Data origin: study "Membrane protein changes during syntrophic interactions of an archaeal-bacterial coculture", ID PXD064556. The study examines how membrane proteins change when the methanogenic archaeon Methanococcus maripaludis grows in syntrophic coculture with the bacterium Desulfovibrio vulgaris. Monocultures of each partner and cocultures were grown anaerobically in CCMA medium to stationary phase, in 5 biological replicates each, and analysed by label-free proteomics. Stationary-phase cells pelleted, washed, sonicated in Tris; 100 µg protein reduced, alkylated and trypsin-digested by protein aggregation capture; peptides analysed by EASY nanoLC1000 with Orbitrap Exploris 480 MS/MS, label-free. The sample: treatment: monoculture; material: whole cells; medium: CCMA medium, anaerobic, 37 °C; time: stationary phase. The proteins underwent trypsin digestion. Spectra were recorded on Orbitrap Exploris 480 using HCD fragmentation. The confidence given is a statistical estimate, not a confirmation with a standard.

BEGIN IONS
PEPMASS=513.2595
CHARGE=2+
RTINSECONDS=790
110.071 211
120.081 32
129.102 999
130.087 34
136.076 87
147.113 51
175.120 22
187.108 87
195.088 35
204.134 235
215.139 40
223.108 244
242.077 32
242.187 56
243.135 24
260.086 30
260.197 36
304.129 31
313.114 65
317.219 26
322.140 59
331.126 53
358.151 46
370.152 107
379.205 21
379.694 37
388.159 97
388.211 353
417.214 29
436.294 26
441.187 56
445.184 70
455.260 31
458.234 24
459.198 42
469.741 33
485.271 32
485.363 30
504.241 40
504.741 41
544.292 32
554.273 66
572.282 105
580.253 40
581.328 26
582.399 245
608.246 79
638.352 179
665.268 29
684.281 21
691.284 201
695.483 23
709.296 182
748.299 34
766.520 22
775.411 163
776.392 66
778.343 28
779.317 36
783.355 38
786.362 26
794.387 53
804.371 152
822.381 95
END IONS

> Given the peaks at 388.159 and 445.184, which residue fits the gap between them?
A residue mass of 57.021, that of glycine (G), matches the observed gap of 57.025.

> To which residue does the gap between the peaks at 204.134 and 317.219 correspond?
The match is leucine or isoleucine (L/I): gap 113.085, residue mass 113.084.

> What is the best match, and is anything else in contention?
SYHGYTLKG (0.99)

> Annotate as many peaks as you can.
imm H: 110.07
imm Y: 136.08
y2-NH3: 187.11
int(HG): 195.09
y2: 204.13
int(TL): 215.14
a2: 223.11
int(LK): 242.19
int(GYT-H2O): 304.13
y3: 317.22
int(GYT): 322.14
int(YHG): 358.15
b3-H2O: 370.15
y7-H2O²⁺: 379.21
y7-NH3²⁺: 379.69
b3: 388.16
y7²⁺: 388.21
b4: 445.18
int(HGYT): 459.20
y8²⁺: 469.74
precursor-NH3²⁺: 504.74
a5: 580.25
y5: 581.33
b5: 608.25
y6: 638.35
b6-H2O: 691.28
b6: 709.30
y7: 775.41
a7: 794.39
b7-H2O: 804.37
b7: 822.38